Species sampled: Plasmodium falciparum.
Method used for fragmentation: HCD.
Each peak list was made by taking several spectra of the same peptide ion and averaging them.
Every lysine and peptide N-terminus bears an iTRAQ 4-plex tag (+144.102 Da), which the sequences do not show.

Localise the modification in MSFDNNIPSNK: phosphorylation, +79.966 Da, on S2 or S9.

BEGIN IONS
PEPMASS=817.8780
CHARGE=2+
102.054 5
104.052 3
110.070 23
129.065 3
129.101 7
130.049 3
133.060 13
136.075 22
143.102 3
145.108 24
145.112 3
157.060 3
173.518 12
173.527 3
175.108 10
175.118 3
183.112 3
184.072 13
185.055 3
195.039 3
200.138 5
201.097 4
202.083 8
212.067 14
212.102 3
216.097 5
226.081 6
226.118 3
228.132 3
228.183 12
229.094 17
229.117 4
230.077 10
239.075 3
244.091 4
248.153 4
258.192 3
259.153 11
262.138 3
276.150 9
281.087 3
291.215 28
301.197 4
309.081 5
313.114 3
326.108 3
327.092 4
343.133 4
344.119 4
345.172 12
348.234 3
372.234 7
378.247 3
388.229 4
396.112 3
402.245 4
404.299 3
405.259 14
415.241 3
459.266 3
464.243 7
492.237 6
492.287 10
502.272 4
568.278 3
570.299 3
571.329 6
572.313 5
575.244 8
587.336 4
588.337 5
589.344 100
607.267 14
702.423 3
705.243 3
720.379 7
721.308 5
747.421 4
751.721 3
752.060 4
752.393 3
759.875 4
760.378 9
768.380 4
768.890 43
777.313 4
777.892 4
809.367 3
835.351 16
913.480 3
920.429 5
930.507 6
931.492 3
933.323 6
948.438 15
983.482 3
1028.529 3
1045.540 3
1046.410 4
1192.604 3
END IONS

S2 accounts for y3 at 492.287, y4 at 589.344 and y7 at 930.507, which S9 cannot do. The site is S2: MS(+79.97)FDNNIPSNK.

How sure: 99%
Fragment ions: 104.052: imm M, 145.108: cleaved tag, 184.072: SN-H2O internal, 200.138: NI-CO internal, 201.097: NN-CO internal, 202.083: SN internal, 228.132: NI internal, 229.094: NN internal, 230.077: DN internal, 248.153: a1, 276.150: b1, 291.215: y1, 344.119: DNN internal, 345.172: b2-H3PO4, 388.229: y2-NH3, 405.259: y2, 492.237: b3-H3PO4, 492.287: y3, 571.329: y4-H2O, 572.313: y4-NH3, 589.344: y4, 607.267: b4-H3PO4, 702.423: y5, 705.243: b4, 721.308: b5-H3PO4, 768.890: p-H3PO4++, 809.367: p-NH3++, 835.351: b6-H3PO4, 913.480: y7-NH3, 930.507: y7, 933.323: b6, 948.438: b7-H3PO4, 1028.529: y8-NH3, 1045.540: y8, 1046.410: b7, 1192.604: y9